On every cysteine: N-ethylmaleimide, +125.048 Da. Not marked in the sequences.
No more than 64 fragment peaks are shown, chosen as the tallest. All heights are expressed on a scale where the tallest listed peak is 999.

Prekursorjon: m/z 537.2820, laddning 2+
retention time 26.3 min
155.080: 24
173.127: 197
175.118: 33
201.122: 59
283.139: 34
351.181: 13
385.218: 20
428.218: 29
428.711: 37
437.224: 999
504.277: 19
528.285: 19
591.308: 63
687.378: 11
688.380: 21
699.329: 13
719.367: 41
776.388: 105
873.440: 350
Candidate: TVPGQSTIDR, 99%
Modifications: none | Molecular formula: C44H76N14O17 | Theoretical neutral mass: 1072.5513 Da | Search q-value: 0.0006 | Neutral mass: 1072.549 Da | Specificity: one end was not made by the enzyme | Residues whose order the peaks leave open: T1-V2, T7-D9
Peak labels:
155.080: 24 = PG internal
173.127: 197 = a(2)
175.118: 33 = y(1)
201.122: 59 = b(2)
283.139: 34 = PGQ internal
351.181: 13 = y(6)-H2O++
385.218: 20 = y(3)-H2O
428.218: 29 = y(8)-H2O++
428.711: 37 = y(8)-NH3++
437.224: 999 = y(8)++
504.277: 19 = y(4)
528.285: 19 = ?
591.308: 63 = y(5)
687.378: 11 = ?
688.380: 21 = ?
699.329: 13 = ?
719.367: 41 = y(6)
776.388: 105 = y(7)
873.440: 350 = y(8)

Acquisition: The study covers Yarrowia lipolytica and Rhodotorula toruloides. Conditions of this sample: strain: IFO0880; material: cells; method: label-free data-dependent acquisition, Orbitrap Fusion Lumos. Digestion protease: trypsin. Fragmentation: HCD.